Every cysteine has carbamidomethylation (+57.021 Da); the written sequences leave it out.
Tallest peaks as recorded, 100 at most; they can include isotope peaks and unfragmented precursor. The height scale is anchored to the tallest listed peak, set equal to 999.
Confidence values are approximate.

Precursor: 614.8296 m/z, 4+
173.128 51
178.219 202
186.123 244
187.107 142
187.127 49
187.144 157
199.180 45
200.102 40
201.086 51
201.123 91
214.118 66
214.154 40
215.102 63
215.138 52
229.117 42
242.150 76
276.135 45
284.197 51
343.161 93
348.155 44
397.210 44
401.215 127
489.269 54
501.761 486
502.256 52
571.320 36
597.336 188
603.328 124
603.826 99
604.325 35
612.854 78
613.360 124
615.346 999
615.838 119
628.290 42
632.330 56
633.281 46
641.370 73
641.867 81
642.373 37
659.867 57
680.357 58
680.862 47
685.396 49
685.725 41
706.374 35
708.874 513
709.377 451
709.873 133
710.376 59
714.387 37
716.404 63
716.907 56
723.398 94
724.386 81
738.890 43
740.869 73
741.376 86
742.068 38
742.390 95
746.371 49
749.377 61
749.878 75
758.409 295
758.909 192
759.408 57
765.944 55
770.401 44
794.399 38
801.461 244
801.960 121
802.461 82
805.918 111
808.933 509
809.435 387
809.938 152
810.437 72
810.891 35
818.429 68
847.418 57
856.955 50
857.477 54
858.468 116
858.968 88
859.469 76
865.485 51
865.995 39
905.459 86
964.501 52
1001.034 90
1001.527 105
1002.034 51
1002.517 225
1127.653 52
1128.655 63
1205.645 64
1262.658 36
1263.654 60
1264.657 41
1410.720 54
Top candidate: DVQIGDIVTVGECRPLSK[GG]TVR
ID confidence: 0.90
Elemental formula: C103H178N32O35S; Calculated mass: 2455.2853 Da; Error: +1.6 ppm; Intensity explained: 37%; Bonds covered: 9 of 20; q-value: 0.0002; Protein's organism: Homo sapiens; Observed mass: 2455.289 Da
Fragment annotation:
- y10(2+), 680.357
- y11(2+), 708.874
- y12(2+), 758.409
- y13(2+), 808.933
- y14(2+), 858.468
- y17(2+), 1001.034
- b2, 215.102
- b3, 343.161
- b6, 628.290
- b7, 741.376
- y12-17(2+), 749.878
- a2, 187.107
- y10(2+)+i, 680.862
- y11(2+)+i, 709.377
- y11(2+)+2i, 709.873
- y11(2+)+3i, 710.376
- y12(2+)+i, 758.909
- y12(2+)+2i, 759.408
- y13(2+)+i, 809.435
- y13(2+)+2i, 809.938
- y13(2+)+3i, 810.437
- y14(2+)+i, 858.968
- y14(2+)+2i, 859.469
- y17(2+)+i, 1001.527
- y17(2+)+2i, 1002.034

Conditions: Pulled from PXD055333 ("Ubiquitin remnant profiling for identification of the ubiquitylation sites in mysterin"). Species: Homo sapiens. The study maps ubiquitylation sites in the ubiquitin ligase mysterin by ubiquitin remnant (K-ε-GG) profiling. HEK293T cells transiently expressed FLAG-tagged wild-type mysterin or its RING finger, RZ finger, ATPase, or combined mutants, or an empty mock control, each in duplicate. Recorded for this sample: strain: HEK293T; material: cells; extract: K-ε-GG ubiquitin remnant peptide enrichment. Digestion enzyme: trypsin. Fragmentation: HCD; instrument: Orbitrap Fusion Lumos.